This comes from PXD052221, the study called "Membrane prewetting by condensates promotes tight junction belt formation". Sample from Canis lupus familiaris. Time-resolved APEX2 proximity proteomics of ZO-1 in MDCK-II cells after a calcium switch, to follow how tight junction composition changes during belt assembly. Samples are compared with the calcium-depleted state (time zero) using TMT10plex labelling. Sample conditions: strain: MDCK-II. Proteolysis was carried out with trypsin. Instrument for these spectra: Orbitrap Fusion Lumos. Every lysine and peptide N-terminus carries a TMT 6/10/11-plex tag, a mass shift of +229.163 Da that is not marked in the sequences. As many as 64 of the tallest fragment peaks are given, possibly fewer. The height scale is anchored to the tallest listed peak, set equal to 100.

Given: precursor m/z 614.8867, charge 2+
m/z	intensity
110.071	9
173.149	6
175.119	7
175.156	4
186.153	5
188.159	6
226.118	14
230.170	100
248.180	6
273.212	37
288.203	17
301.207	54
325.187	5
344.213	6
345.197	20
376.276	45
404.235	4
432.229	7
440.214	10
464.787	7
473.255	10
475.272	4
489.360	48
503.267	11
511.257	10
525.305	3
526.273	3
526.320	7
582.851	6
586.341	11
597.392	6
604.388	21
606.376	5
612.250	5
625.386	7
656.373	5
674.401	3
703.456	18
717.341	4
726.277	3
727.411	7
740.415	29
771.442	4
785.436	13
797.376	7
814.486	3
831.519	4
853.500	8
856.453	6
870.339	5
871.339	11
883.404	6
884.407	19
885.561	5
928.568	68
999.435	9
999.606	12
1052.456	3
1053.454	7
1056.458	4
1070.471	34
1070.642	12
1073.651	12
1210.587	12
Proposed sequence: APQVDIK
Assignment confidence: secure, 99%
Mods: only the fixed ones
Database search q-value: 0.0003
Organism: Canis lupus
Neutral mass: 1227.759 Da
Order not shown by the fragments: none
Fragment matches:
- 226.118: int(PQ)
- 230.170: tag ion
- 273.212: a(1)
- 301.207: b(1)
- 325.187: int(PQV)
- 376.276: y(1)
- 440.214: int(PQVD)
- 464.787: y(6)++
- 489.360: y(2)
- 526.320: b(3)
- 597.392: a(4)
- 604.388: y(3)
- 606.376: precursor-NH3++
- 625.386: b(4)
- 703.456: y(4)
- 740.415: b(5)
- 814.486: y(5)-NH3
- 831.519: y(5)
- 853.500: b(6)
- 928.568: y(6)